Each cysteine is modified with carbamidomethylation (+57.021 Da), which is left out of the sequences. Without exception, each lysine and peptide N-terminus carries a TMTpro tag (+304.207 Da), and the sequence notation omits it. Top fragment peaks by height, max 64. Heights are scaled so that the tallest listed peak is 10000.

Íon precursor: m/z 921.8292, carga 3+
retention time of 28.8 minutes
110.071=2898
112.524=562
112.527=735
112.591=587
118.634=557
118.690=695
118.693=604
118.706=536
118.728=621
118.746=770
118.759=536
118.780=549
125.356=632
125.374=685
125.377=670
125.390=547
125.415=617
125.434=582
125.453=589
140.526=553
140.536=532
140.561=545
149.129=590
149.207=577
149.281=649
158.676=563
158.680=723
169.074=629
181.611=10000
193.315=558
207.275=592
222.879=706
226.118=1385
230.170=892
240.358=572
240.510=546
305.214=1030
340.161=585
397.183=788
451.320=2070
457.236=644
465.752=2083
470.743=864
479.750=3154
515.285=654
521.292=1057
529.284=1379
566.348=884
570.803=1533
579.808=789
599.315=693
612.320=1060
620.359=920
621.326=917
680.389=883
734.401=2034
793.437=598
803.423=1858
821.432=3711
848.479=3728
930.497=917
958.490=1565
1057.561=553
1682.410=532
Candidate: ESVNSHVTTLGPQNFPANDK, fairly high, 90%
Chemical formula: C108[13C]14H193N29[15N]4O39
Monoisotopic mass: 2762.4485 Da
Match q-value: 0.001
Protein: DnaJ homolog subfamily C member 10 (DNAJC10, Q8IXB1)
Taxon: Homo sapiens
Neutral mass: 2762.466 Da
Order taken from the database: E1-S2, T9-F15, P16-A17
Peak labels:
110.071=2898 H immonium
112.524=562 unknown
112.527=735 unknown
112.591=587 unknown
118.634=557 unknown
118.690=695 unknown
118.693=604 unknown
118.706=536 unknown
118.728=621 unknown
118.746=770 unknown
118.759=536 unknown
118.780=549 unknown
125.356=632 unknown
125.374=685 unknown
125.377=670 unknown
125.390=547 unknown
125.415=617 unknown
125.434=582 unknown
125.453=589 unknown
140.526=553 unknown
140.536=532 unknown
140.561=545 unknown
149.129=590 unknown
149.207=577 unknown
149.281=649 unknown
158.676=563 unknown
158.680=723 unknown
169.074=629 unknown
181.611=10000 unknown
193.315=558 unknown
207.275=592 unknown
222.879=706 unknown
226.118=1385 internal PQ
230.170=892 unknown
240.358=572 unknown
240.510=546 unknown
305.214=1030 whole tag
340.161=585 internal PQN
397.183=788 internal GPQN
451.320=2070 y1
457.236=644 unknown
465.752=2083 unknown
470.743=864 b6-H2O++
479.750=3154 b6++
515.285=654 unknown
521.292=1057 b2
529.284=1379 b7++
566.348=884 y2
570.803=1533 b8-H2O++
579.808=789 b8++
599.315=693 unknown
612.320=1060 unknown
620.359=920 b3
621.326=917 b9-H2O++
680.389=883 y3
734.401=2034 b4
793.437=598 a5
803.423=1858 unknown
821.432=3711 b5
848.479=3728 y5
930.497=917 a6
958.490=1565 b6
1057.561=553 b7
1682.410=532 unknown

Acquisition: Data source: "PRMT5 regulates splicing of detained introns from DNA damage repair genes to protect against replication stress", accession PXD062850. Taxonomy: Homo sapiens. Sample details: material: Merkel cell carcinoma cells. The protease here was trypsin. The spectra come from Orbitrap Eclipse, and fragmentation was by HCD.